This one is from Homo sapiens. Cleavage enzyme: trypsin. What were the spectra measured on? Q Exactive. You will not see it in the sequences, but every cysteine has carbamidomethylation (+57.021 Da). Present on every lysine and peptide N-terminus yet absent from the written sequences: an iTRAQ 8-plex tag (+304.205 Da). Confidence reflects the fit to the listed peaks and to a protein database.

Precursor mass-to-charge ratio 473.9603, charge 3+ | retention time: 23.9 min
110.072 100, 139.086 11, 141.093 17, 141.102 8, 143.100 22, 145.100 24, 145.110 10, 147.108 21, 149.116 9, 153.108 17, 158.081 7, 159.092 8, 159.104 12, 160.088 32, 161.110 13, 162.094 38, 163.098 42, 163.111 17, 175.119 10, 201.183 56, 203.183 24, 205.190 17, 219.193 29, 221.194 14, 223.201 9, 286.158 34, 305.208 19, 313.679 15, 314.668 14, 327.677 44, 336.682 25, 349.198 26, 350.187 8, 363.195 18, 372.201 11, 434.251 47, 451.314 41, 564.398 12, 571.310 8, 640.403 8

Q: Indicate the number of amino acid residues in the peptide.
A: The peptide has 7 residues.

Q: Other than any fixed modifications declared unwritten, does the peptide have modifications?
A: No reportable modification.

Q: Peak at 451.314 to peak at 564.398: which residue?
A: Taking the difference yields 113.084, in agreement with leucine or isoleucine (L/I), residue mass 113.084.

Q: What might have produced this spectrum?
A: EHTALLK
Match probability: 99%

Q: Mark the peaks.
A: 110.07 is H immonium, 286.16 is b2^2, 305.21 is tag ion, 327.68 is b3-H2O^2, 336.68 is b3^2, 363.20 is b4-H2O^2, 372.20 is b4^2, 434.25 is b1, 451.31 is y1, 564.40 is y2, 571.31 is b2

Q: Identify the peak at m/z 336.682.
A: At m/z 336.682: b3^2, corresponding to the first 3 residues (EHT), charge 2+.